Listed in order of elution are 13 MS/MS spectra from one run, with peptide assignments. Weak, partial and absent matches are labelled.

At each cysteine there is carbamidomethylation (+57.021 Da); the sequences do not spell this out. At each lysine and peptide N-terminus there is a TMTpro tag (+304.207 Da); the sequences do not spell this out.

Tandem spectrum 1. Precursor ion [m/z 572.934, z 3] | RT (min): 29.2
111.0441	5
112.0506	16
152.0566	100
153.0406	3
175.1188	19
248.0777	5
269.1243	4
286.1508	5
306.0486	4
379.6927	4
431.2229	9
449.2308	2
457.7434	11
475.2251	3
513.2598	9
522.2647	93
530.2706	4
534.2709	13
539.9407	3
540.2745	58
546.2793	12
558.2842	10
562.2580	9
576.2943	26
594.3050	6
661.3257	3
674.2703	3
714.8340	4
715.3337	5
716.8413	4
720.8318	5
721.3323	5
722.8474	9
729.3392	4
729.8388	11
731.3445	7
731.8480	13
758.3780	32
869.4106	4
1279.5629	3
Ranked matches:
1. S(ph)SDERPVSGQDR 70%
2. SS(ph)DERPVSGQDR 30%
The peaks do not settle the modification site.
From protein: Smad nuclear-interacting protein 1 (Snip1, Q8BIZ6) | Organism: Mus musculus
Peaks accounted for for the leading candidate: 522.2647 [y9++]; 540.2745 [precursor-H3PO4+++]; 758.3780 [y7]; 576.2943 [b3-H3PO4]; 175.1188 [y1]; 457.7434 [y8++]; 513.2598 [y9-H2O++]; 722.8474 [b11-H3PO4++]; 562.2580 [y5]; 431.2229 [b5-H3PO4++]; 286.1508 [ER internal]; 379.6927 [y7++]; 475.2251 [y4]; 674.2703 [b3]; 661.3257 [y6]; 449.2308 [y8-NH3++]

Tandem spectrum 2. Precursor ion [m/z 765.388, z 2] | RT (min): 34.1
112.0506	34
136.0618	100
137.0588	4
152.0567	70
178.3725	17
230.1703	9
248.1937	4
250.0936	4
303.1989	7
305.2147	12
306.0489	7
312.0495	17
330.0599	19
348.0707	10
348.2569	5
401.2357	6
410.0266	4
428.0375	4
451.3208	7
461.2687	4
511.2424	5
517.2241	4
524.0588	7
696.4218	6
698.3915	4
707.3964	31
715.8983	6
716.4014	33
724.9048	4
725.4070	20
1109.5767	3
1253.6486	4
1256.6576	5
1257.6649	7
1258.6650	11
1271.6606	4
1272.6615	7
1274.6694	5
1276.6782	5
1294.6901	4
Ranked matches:
1. S(ph)SSSTGSTK 35%
2. SS(ph)SSTGSTK 30%
3. SSS(ph)STGSTK 10%
4. SSSS(ph)TGSTK 10%
The peaks do not settle the modification site.
Peaks accounted for for the leading candidate: 716.4014 [precursor-H3PO4++]; 305.2147 [cleaved tag]; 451.3208 [y1]; 696.4218 [y4]; 461.2687 [b2-H3PO4]

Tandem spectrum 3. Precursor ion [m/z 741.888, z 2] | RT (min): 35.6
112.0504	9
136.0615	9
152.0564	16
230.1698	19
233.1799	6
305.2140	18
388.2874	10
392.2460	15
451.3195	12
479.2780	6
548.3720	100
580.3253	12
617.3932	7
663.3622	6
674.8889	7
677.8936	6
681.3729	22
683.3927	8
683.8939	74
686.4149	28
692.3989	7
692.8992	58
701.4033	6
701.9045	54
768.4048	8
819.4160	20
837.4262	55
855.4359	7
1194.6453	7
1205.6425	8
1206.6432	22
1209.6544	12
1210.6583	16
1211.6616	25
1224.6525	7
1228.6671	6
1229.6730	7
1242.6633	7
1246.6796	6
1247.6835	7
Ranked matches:
1. SSTTSS(ph)PK 99%
From protein: Transcription elongation factor A protein 3 (Tcea3, P23881) | Organism: Mus musculus
Peaks accounted for: 548.3720 [y2]; 692.8992 [precursor-H3PO4++]; 837.4262 [b6-H3PO4]; 681.3729 [b4]; 305.2140 [cleaved tag]; 392.2460 [b1]; 451.3195 [y1]; 580.3253 [b3]; 768.4048 [b5]; 617.3932 [y3-H3PO4]; 663.3622 [b4-H2O]; 479.2780 [b2]

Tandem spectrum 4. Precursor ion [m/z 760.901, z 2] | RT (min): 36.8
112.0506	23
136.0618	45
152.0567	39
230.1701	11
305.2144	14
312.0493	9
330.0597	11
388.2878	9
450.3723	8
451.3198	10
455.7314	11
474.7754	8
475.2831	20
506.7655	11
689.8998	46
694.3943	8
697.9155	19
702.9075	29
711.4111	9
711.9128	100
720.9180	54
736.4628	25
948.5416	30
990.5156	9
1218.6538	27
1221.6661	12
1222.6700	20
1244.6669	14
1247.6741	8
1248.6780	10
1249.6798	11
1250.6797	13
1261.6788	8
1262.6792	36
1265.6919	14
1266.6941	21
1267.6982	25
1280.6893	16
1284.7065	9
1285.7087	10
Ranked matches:
1. TS(ph)PDREK 80%
2. T(ph)SPDREK 15%
The peaks do not settle the modification site.
From protein: Arginine/serine-rich coiled-coil protein 2 (Rsrc2, S4R2L4) | Organism: Mus musculus
Peaks accounted for for the leading candidate: 711.9128 [precursor-H3PO4++]; 948.5416 [y5]; 736.4628 [y3]; 475.2831 [b2-H3PO4]; 305.2144 [cleaved tag]; 451.3198 [y1]; 474.7754 [y5++]

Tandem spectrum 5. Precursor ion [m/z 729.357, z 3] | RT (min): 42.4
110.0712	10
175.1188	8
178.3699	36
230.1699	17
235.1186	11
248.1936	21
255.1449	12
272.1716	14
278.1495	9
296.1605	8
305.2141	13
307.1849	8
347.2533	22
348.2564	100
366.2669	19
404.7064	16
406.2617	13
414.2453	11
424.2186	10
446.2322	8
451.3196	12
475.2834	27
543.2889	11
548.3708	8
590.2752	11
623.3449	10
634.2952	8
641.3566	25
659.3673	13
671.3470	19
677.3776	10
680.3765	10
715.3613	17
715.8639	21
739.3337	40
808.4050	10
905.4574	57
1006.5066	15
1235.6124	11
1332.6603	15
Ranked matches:
1. TS(ph)PSPPTQTPHQEAAPR 95%
From protein: Anion exchange protein 2 (Slc4a2, P13808) | Organism: Mus musculus
Peaks accounted for: 905.4574 [y8]; 739.3337 [b4-H2O]; 475.2834 [b2-H3PO4]; 715.8639 [y13++ isotope]; 671.3470 [y6]; 715.3613 [y13++]; 404.7064 [y7++]; 1006.5066 [y9]; 1332.6603 [y12]; 272.1716 [y2]; 406.2617 [b1]; 305.2141 [cleaved tag]; 659.3673 [b4-H3PO4]; 255.1449 [y2-NH3]; 235.1186 [PH internal]; 414.2453 [y4]; 543.2889 [y5]; 1235.6124 [y11]; 424.2186 [PPTQ internal]; 808.4050 [y7]; 110.0712 [immonium H]; 278.1495 [PPT-H2O internal]; 175.1188 [y1]; 634.2952 [PHQEAA internal]; 296.1605 [PPT internal]

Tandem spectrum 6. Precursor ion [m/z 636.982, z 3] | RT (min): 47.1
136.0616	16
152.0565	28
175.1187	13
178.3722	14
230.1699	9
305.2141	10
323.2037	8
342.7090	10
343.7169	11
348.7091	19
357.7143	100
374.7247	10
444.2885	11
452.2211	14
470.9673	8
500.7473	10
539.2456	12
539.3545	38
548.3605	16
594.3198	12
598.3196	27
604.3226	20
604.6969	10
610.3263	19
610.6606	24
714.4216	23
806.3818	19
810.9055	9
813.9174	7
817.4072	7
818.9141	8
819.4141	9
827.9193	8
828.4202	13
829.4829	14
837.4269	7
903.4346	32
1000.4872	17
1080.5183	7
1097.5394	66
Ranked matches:
1. RPSS(ph)PPPPSCSSLR 90%
From protein: Zinc finger protein 318 (Znf318, Q99PP2) | Organism: Mus musculus
Peaks accounted for: 357.7143 [b4-H3PO4++]; 1097.5394 [y10]; 903.4346 [y8]; 714.4216 [b4-H3PO4]; 604.3226 [precursor-H3PO4+++]; 806.3818 [y7]; 1000.4872 [y9]; 452.2211 [y8++]; 175.1187 [y1]; 305.2141 [cleaved tag]; 500.7473 [y9++]; 323.2037 [b3++]; 1080.5183 [y10-NH3]

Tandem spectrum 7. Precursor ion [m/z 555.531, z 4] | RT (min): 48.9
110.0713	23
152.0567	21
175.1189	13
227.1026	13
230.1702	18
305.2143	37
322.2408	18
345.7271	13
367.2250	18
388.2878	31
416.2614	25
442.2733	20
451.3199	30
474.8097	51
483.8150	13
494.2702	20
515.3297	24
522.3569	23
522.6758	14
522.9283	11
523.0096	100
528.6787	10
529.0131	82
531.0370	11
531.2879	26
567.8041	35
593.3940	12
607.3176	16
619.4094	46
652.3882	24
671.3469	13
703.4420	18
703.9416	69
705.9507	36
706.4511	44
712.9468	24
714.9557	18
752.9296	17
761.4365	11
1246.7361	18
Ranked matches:
1. HLS(ph)HPEPEQQHVIQR 99%
From protein: Apoptotic chromatin condensation inducer in the nucleus (Acin1, Q9JIX8) | Organism: Mus musculus
Peaks accounted for: 305.2143 [cleaved tag]; 567.8041 [y9++]; 531.2879 [precursor-H3PO4++++ isotope]; 416.2614 [y3]; 515.3297 [y4]; 652.3882 [y5]; 110.0713 [immonium H]; 494.2702 [b6-H3PO4++]; 442.2733 [b1]; 607.3176 [b8-H3PO4++]; 671.3469 [b9-H3PO4++]; 175.1189 [y1]; 761.4365 [b4-H3PO4]; 531.0370 [precursor-H3PO4++++]

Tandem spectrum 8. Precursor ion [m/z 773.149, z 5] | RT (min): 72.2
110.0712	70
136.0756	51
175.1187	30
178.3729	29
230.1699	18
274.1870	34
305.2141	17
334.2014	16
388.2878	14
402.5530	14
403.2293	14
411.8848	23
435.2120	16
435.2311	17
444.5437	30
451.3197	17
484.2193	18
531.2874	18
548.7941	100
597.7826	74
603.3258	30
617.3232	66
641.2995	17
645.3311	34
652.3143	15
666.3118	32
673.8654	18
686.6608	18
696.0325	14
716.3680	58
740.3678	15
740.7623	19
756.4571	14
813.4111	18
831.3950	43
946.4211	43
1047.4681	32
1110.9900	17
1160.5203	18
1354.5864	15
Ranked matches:
1. RHS(ph)SDINHLVTQGRES(ph)PEGSYTDDANQEVR 70%
2. RHSS(ph)DINHLVTQGRES(ph)PEGSYTDDANQEVR 20%
3. RHS(ph)SDINHLVT(ph)QGRESPEGSYTDDANQEVR 5%
The peaks do not settle the modification site.
From protein: Formin-binding protein 1-like (Fnbp1l, Q8K012) | Organism: Mus musculus
Peaks accounted for for the leading candidate: 548.7941 [b7-H3PO4++]; 597.7826 [b7++]; 110.0712 [immonium H]; 617.3232 [b8-H3PO4++]; 716.3680 [y6]; 136.0756 [immonium Y]; 946.4211 [y8]; 831.3950 [y7]; 645.3311 [y5]; 274.1870 [y2]; 666.3118 [b8++]; 1047.4681 [y9]; 175.1187 [y1]; 444.5437 [b8+++]; 484.2193 [b5++]; 673.8654 [b9-H3PO4++]; 1160.5203 [y21-H3PO4++]; 531.2874 [y4]; 305.2141 [cleaved tag]; 1110.9900 [y20-H3PO4++]; 435.2311 [b5-H3PO4++]; 334.2014 [b3-H3PO4++]; 1354.5864 [y12]; 403.2293 [y3]

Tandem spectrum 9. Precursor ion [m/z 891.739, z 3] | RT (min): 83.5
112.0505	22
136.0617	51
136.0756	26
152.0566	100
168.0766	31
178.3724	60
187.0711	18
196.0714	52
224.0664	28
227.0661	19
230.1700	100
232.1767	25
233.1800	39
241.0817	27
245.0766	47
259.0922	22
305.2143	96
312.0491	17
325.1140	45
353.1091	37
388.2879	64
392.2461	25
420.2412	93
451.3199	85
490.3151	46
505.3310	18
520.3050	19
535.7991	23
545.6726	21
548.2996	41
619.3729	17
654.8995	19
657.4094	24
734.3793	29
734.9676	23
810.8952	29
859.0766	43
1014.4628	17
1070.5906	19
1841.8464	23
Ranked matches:
1. DQWGS(ph)EEEEEAGGYRDK 90%
From protein: Cdc42 effector protein 4 (Cdc42ep4, Q9JM96) | Organism: Mus musculus
Peaks accounted for: 305.2143 [cleaved tag]; 420.2412 [b1]; 451.3199 [y1]; 859.0766 [precursor-H3PO4+++]; 548.2996 [b2]; 734.3793 [b3]; 136.0756 [immonium Y]; 392.2461 [a1]; 1841.8464 [y14-H3PO4]; 535.7991 [y7++]; 520.3050 [a2]; 1070.5906 [y7]; 1014.4628 [y15-H3PO4++]

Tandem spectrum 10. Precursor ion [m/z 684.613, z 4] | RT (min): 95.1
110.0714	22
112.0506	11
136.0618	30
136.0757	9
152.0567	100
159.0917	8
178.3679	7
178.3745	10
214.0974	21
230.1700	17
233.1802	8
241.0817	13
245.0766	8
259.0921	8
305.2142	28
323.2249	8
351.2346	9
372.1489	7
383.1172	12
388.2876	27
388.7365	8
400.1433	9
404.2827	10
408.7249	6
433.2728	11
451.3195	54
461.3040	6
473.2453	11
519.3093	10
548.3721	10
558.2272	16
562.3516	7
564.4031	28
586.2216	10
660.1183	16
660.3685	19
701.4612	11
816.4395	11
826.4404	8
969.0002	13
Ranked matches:
1. VDLS(ph)DEEAKETEHLK 90%
From protein: DNA polymerase delta subunit 3 (Pold3, Q9EQ28) | Organism: Mus musculus
Peaks accounted for: 451.3195 [y1]; 305.2142 [cleaved tag]; 564.4031 [y2]; 110.0714 [immonium H]; 660.3685 [precursor-H3PO4++++ isotope]; 660.1183 [precursor-H3PO4++++]; 969.0002 [b12-H3PO4++]; 701.4612 [y3]; 816.4395 [b5-H3PO4]; 519.3093 [b2]; 404.2827 [b1]; 351.2346 [y3++]

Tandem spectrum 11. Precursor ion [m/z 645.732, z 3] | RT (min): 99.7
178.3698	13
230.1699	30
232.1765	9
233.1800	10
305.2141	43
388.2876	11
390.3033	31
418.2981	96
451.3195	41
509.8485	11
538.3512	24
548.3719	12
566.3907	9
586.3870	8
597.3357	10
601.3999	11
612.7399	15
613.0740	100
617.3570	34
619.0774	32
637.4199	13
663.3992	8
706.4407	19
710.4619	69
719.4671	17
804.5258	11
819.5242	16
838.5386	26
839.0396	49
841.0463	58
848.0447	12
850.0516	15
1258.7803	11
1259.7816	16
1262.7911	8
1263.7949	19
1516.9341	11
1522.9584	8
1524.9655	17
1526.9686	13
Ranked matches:
1. LPAKLS(ph)VSK 99%
From protein: Caveolae-associated protein 1 (Cavin1, O54724) | Organism: Mus musculus
Peaks accounted for: 613.0740 [precursor-H3PO4+++]; 418.2981 [b1]; 710.4619 [y8-H3PO4++]; 305.2141 [cleaved tag]; 451.3195 [y1]; 390.3033 [a1]; 538.3512 [y2]; 706.4407 [y4-H3PO4]; 819.5242 [y5-H3PO4]; 637.4199 [y3]; 509.8485 [b4++]; 601.3999 [PAK internal]; 566.3907 [b5++]; 586.3870 [b3]

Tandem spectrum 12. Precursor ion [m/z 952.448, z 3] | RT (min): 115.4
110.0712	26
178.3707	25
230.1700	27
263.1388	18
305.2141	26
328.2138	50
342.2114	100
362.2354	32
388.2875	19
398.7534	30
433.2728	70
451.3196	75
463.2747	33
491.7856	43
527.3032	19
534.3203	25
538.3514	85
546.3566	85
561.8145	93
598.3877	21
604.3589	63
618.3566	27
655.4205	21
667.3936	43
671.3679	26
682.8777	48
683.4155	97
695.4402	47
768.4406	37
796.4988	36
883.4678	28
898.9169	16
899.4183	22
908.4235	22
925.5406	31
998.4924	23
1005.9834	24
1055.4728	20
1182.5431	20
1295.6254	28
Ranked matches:
1. QLHIEGAS(ph)LELS(ph)DDDTESK 99%
From protein: Myosin-10 (Myh10, Q61879) | Organism: Mus musculus
Peaks accounted for: 342.2114 [b3++]; 683.4155 [b3]; 561.8145 [b8-H3PO4++]; 538.3514 [y2]; 546.3566 [b2]; 451.3196 [y1]; 433.2728 [b1]; 682.8777 [b10-H3PO4++]; 491.7856 [b6++]; 667.3936 [y3]; 768.4406 [y4]; 796.4988 [b4]; 463.2747 [b5++]; 925.5406 [b5]; 398.7534 [b4++]; 883.4678 [y5]; 1295.6254 [y9-H3PO4]; 618.3566 [b9-H3PO4++]; 110.0712 [immonium H]; 305.2141 [cleaved tag]; 998.4924 [y6]; 655.4205 [a3]; 1182.5431 [y8-H3PO4]; 527.3032 [b7++]

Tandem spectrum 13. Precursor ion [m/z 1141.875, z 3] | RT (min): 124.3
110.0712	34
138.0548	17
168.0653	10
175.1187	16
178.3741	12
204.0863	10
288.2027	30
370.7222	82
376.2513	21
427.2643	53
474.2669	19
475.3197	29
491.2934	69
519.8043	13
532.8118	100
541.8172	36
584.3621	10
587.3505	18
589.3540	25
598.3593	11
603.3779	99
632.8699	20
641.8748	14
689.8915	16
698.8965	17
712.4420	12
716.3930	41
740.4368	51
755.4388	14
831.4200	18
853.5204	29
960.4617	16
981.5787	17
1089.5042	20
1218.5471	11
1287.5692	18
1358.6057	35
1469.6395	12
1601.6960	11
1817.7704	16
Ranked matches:
1. AVQHLQTISNLSENQAS(ph)EEEDELGELR 95%
From protein: Protein phosphatase 1 regulatory subunit 1B (Ppp1r1b, Q60829) | Organism: Mus musculus
Peaks accounted for: 532.8118 [b7-H2O++]; 603.3779 [b3]; 370.7222 [b4++]; 491.2934 [b6++]; 427.2643 [b5++]; 740.4368 [b4]; 716.3930 [y6]; 541.8172 [b7++]; 1358.6057 [y12-H3PO4]; 110.0712 [immonium H]; 288.2027 [y2]; 853.5204 [b5]; 475.3197 [b2]; 589.3540 [b8-H2O++]; 376.2513 [b1]; 632.8699 [b9-H2O++]; 1089.5042 [y9]; 474.2669 [y4]; 1287.5692 [y11-H3PO4]; 831.4200 [y7]; 587.3505 [y5]; 698.8965 [b10++]; 981.5787 [b6]; 960.4617 [y8]; 689.8915 [b10-H2O++]; 175.1187 [y1]; 641.8748 [b9++]; 755.4388 [b11++]; 712.4420 [a4]; 1218.5471 [y10]; 598.3593 [b8++]

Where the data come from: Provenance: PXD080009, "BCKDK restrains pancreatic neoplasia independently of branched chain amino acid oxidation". Taxonomy: Mus musculus. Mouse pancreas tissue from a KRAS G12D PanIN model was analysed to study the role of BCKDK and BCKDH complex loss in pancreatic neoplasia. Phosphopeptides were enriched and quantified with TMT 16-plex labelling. Pancreas ground under liquid nitrogen, lysed with SDC, S-trap tryptic digestion, TMTpro 16-plex labelling, Fe-NTA phosphopeptide enrichment, nanoLC Orbitrap Fusion Lumos with FAIMS, DDA hrMS2. Proteins were proteolysed with trypsin. Setup: Orbitrap Fusion Lumos, HCD.